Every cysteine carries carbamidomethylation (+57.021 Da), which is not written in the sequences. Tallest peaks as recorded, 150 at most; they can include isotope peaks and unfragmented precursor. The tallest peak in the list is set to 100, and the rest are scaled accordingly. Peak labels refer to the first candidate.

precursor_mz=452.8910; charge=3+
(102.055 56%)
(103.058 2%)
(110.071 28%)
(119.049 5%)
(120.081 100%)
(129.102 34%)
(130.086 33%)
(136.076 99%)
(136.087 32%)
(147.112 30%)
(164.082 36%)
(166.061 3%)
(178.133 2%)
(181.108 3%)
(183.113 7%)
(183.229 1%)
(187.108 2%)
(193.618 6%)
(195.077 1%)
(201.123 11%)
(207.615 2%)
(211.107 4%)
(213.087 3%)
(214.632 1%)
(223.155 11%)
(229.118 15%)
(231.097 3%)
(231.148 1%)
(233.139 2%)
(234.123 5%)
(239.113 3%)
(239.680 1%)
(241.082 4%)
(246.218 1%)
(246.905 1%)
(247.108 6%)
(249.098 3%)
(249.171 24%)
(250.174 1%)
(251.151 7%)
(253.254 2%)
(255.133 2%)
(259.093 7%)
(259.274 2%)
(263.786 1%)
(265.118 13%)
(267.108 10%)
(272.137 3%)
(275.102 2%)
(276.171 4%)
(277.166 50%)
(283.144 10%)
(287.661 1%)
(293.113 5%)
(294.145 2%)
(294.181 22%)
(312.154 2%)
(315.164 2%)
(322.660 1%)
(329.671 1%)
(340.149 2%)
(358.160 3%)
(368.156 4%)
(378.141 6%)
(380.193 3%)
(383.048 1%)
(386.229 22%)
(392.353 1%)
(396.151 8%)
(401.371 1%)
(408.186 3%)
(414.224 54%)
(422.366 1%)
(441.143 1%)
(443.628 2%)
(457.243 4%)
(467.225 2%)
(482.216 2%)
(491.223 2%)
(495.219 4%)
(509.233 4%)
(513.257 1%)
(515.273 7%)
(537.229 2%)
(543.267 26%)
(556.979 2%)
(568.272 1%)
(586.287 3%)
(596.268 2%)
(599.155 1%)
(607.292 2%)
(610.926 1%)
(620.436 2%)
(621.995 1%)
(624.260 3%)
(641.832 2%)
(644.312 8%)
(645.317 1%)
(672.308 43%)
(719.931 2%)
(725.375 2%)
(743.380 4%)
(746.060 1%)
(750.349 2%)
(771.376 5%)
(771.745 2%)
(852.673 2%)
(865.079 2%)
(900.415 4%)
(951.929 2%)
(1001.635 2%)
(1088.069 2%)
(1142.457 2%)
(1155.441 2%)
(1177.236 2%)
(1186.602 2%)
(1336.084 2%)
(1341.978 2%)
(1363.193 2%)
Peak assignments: 147.112 y1 +K, 294.181 y2 +F, 457.243 y3 +Y, 586.287 y4 +E, 164.082 b1 +[Delta:H(2)C(2)]-H, 277.166 b2 +L, 414.224 b3 +H, 207.615 b3 2+, 543.267 b4 +E, 272.137 b4 2+, 672.308 b5 +E, 771.376 b6 +V, 900.415 b7 +E, 129.102 y1-H2O, 130.086 y1-NH3, 276.171 y2-H2O, 568.272 y4-H2O, 136.087 a1, 249.171 a2, 386.229 a3, 515.273 a4, 644.312 a5, 743.380 a6, 201.123 int. EV-CO, 211.107 int. EV-H2O, 223.155 int. LH-CO, 229.118 int. EV, 231.097 int. EE-CO, 239.113 int. HE-CO, 241.082 int. EE-H2O, 249.098 int. HE-H2O, 251.151 int. LH, 259.093 int. EE, 265.118 int. EY-CO, 267.108 int. HE, 275.102 int. EY-H2O, 293.113 int. EY, 340.149 int. EEV-H2O, 358.160 int. EEV, 378.141 int. HEE-H2O, 380.193 int. LHE, 396.151 int. HEE, 495.219 int. HEEV, 509.233 int. LHEE, 102.055 imm. E, 110.071 imm. H, 120.081 imm. F, 136.076 imm. Y, 103.058 imm. E 13C, 250.174 a2 13C, 645.317 a5 13C
Peptide matches: {"[Delta:H(2)C(2)]-HLHEEVEYFK": 0.90}
Modified residues: an acetaldehyde adduct on the N-terminus
Explained intensity: 85%
Cleavages seen: 9 of 9

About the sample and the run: The sample material stems from Mytilus galloprovincialis. Digestion enzyme: trypsin. Instrument for these spectra: LTQ Orbitrap Elite.